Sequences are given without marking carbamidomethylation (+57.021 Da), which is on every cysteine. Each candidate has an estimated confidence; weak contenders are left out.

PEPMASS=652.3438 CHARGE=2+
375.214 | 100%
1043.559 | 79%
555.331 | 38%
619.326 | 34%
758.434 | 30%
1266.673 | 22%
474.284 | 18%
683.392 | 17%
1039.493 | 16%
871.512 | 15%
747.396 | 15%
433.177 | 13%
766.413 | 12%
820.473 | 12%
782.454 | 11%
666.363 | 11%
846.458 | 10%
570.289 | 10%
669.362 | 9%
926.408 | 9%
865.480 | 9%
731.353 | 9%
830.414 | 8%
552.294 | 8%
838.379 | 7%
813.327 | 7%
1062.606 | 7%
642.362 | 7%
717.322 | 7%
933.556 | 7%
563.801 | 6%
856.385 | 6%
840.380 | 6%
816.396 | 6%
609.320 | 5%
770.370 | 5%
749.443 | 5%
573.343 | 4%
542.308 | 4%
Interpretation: LM(ox)GDLGQVVPMK (confidence 99%)
Chemical formula: C56H98N14O17S2
Intensity explained: 49%
Bonds covered: 6 of 11
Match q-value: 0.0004
Measured neutral mass: 1302.673 Da
Order not fixed by the main ion series: L1-M2, G3-D4, G6-Q7, P10-K12
Ion assignments:
375.214 | 100% y3
1043.559 | 79% y10
555.331 | 38% unassigned
619.326 | 34% unassigned
758.434 | 30% y7
1266.673 | 22% unassigned
474.284 | 18% y4
683.392 | 17% unassigned
1039.493 | 16% unassigned
871.512 | 15% y8
747.396 | 15% unassigned
433.177 | 13% b4
766.413 | 12% b8-CH4SO
820.473 | 12% unassigned
782.454 | 11% unassigned
666.363 | 11% unassigned
846.458 | 10% unassigned
570.289 | 10% unassigned
669.362 | 9% unassigned
926.408 | 9% unassigned
865.480 | 9% b9-CH4SO
731.353 | 9% b7
830.414 | 8% b8
552.294 | 8% unassigned
838.379 | 7% unassigned
813.327 | 7% unassigned
1062.606 | 7% unassigned
642.362 | 7% unassigned
717.322 | 7% unassigned
933.556 | 7% unassigned
563.801 | 6% unassigned
856.385 | 6% unassigned
840.380 | 6% unassigned
816.396 | 6% unassigned
609.320 | 5% unassigned
770.370 | 5% unassigned
749.443 | 5% unassigned
573.343 | 4% y5
542.308 | 4% unassigned

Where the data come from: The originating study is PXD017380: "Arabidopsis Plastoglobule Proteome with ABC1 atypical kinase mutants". The sample originates from Arabidopsis thaliana. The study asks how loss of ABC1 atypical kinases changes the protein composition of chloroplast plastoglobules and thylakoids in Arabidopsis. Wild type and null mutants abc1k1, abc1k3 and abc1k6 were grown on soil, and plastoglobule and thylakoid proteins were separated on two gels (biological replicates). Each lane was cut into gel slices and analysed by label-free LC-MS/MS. Sample details: strain: Col-0; time: 2.5 weeks growth; medium: soil, 16 hour photoperiod. Protein cleavage by trypsin. Instrument = Q Exactive.